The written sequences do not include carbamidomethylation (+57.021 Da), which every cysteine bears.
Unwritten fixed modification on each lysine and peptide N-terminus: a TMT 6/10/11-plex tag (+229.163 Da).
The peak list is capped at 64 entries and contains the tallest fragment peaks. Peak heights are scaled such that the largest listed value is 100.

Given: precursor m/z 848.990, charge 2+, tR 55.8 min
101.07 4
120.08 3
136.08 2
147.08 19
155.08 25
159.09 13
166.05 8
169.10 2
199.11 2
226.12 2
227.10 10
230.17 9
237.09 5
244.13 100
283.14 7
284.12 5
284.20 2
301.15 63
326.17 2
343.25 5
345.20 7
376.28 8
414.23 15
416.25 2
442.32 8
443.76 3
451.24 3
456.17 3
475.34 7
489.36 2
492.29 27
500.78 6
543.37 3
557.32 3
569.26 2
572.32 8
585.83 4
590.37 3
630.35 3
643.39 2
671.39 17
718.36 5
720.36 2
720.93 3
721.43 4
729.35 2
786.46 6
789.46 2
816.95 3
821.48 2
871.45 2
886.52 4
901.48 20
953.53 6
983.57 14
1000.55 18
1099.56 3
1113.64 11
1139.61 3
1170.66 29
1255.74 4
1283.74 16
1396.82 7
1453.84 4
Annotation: y2 at 244.13, y3 at 301.15, b9 at 1170.66, int GP at 155.08, b6 at 901.48, y1 at 147.08, b7 at 1000.55, b10 at 1283.74, y4 at 414.23, b8 at 1113.64, y2-NH3 at 227.10, whole tag at 230.17, b2 at 442.32, y3-H2O at 283.14, b11 at 1396.82, b5 at 786.46, b1 at 343.25, y3-NH3 at 284.12, imm. Q at 101.07, a10 at 1255.74, b12 at 1453.84, b3 at 543.37, y2-H2O at 226.12, int LGI at 284.20
Possible identities:
1. LVTQDDVLGIIGPQ - 99%
Modifications: only the fixed ones
Calculated mass: 1695.9610 Da
Bonds covered: 12 of 13
Species: Oceanidesulfovibrio marinus
Precursor neutral mass: 1695.965 Da
Specificity: one end was not made by the enzyme
Stretches of unproven order: Q4-D5

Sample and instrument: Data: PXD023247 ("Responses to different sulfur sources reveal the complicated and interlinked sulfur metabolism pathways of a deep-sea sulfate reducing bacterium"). Sample origin: Oceanidesulfovibrio marinus. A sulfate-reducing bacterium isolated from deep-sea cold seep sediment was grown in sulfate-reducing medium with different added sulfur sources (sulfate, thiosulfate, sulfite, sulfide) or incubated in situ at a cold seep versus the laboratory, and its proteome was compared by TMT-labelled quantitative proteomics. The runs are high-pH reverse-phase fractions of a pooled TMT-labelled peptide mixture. Sample details: run type: fraction series; strain: CS1; material: cells. The proteins were cleaved with trypsin. Fragmentation by HCD; spectra measured on Q Exactive Plus.